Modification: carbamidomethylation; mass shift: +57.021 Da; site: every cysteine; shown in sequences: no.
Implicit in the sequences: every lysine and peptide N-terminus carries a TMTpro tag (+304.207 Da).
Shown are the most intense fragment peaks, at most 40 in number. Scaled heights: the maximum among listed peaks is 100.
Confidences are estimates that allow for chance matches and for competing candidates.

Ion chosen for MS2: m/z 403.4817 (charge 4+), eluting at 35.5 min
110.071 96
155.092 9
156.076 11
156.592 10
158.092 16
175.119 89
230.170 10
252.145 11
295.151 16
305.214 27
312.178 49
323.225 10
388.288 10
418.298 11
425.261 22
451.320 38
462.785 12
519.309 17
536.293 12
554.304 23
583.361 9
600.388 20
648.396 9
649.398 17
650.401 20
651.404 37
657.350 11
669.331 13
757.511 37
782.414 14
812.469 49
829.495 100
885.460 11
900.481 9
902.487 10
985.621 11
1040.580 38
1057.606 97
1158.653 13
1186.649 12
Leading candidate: RRPDLDEIHR - 99%
PTMs: only the fixed ones
Cleavages seen: 6 of 9
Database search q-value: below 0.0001
Order taken from the database: R1-D4
What each peak is: {"Imm-H": 110.071, "y2^2": 156.592, "y1-NH3": 158.092, "y1": 175.119, "y2-NH3": 295.151, "intact tag": 305.214, "y2": 312.178, "y3": 425.261, "b5-H2O^2": 462.785, "y4-H2O": 536.293, "y4": 554.304, "b2-NH3": 600.388, "y5": 669.331, "y6": 782.414, "b4-NH3": 812.469, "b4": 829.495, "b6-NH3": 1040.580, "b6": 1057.606, "a7": 1158.653, "b7": 1186.649}

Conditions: Sample origin: Mus musculus. Digestion of the proteins employed trypsin. Spectra from Orbitrap Fusion Lumos.